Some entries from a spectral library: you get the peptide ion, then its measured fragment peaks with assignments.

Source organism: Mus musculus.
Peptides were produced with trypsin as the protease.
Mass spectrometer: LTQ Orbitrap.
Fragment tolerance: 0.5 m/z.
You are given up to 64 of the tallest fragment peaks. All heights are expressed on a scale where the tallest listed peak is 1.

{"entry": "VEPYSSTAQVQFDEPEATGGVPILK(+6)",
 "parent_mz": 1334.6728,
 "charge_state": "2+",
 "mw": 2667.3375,
 "peaks": [[475.56,0.04],[476.51,0.15,"y4"],[629.29,0.03],[632.61,0.04,"y6"],[646.48,0.08],[647.41,0.04],[664.38,0.12],[689.53,0.11,"y7"],[700.33,0.03],[799.44,0.04],[817.52,0.03,"b8-H2O"],[834.34,0.06],[835.59,0.03],[861.80,0.05,"y9"],[927.66,0.04],[945.46,0.04,"b9-H2O"],[963.53,0.05,"b9"],[979.60,0.15],[1026.71,0.04],[1044.63,0.05,"b10-H2O"],[1045.56,0.04],[1062.59,0.27,"b10"],[1063.83,0.05],[1087.66,0.56,"y11"],[1088.61,0.04,"y11 isotope"],[1154.69,0.04],[1161.01,0.03],[1172.71,0.03,"b11-H2O"],[1190.70,0.12,"b11"],[1198.68,0.08,"y12-H2O"],[1201.81,0.05],[1202.93,0.03],[1211.84,0.14,"y23-H2O(2+)"],[1215.95,0.03],[1216.76,0.22,"y12"],[1220.80,1.00,"y23(2+)"],[1224.64,0.05],[1280.62,0.04],[1316.85,0.19],[1317.66,0.10],[1353.59,0.03],[1452.52,0.11],[1478.87,0.32,"y14"],[1479.99,0.04,"y14 isotope"],[1563.48,0.05],[1581.63,0.28,"b14"],[1582.97,0.05],[1587.90,0.05],[1588.86,0.09,"y15-H2O"],[1589.98,0.20,"y15-NH3"],[1591.07,0.03,"y15-NH3 isotope"],[1606.19,0.05],[1606.94,0.26,"y15"],[1607.91,0.04,"y15 isotope"],[1706.00,0.24,"y16"],[1807.87,0.03,"b16"],[1817.07,0.06,"y17-NH3"],[1833.01,0.04],[1834.03,0.11,"y17"],[1878.88,0.05,"b17"],[1905.18,0.08,"y18"],[1962.03,0.04,"b18-H2O"],[1965.14,0.03],[1980.21,0.11]]}
Estimated confidence: confident

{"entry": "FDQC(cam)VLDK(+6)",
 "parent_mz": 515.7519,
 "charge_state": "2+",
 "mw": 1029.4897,
 "peaks": [[201.15,0.02],[217.12,0.05],[232.16,0.02],[235.07,0.03,"a2"],[243.21,0.02],[250.13,0.01],[263.09,0.08,"b2"],[268.26,0.07,"y2"],[314.19,0.01],[331.26,0.02],[371.22,0.02],[375.70,0.05],[380.22,0.01],[381.26,0.09,"y3"],[384.75,0.07,"y6(2+)"],[387.27,0.03],[391.40,0.02],[415.78,0.04],[422.38,0.02],[442.24,0.02],[444.22,0.01],[448.05,0.01],[460.36,0.04],[470.32,0.02],[480.39,0.04,"y4"],[483.25,0.03],[484.28,0.02],[493.38,0.01],[497.63,0.03],[498.36,0.02],[500.98,0.01],[506.91,1.00,"prec-H2O(2+)"],[531.36,0.09],[554.23,0.01],[561.42,0.03],[622.48,0.01],[632.42,0.01],[640.34,0.13,"y5"],[641.31,0.01,"y5 isotope"],[650.19,0.03,"b5"],[660.45,0.05],[673.35,0.01],[674.45,0.01],[683.23,0.01],[717.43,0.06],[745.47,0.02,"b6-H2O"],[746.45,0.01,"b6-H2O isotope"],[750.67,0.02],[751.52,0.04],[756.49,0.02],[763.34,0.04,"b6"],[767.72,0.03],[768.54,0.22,"y6"],[769.42,0.01,"y6 isotope"],[773.40,0.02],[803.44,0.05],[804.57,0.04],[830.55,0.07],[860.32,0.01],[866.67,0.01],[867.51,0.01],[878.34,0.04,"b7"],[883.36,0.09,"y7"],[884.39,0.01,"y7 isotope"]]}
Estimated confidence: confident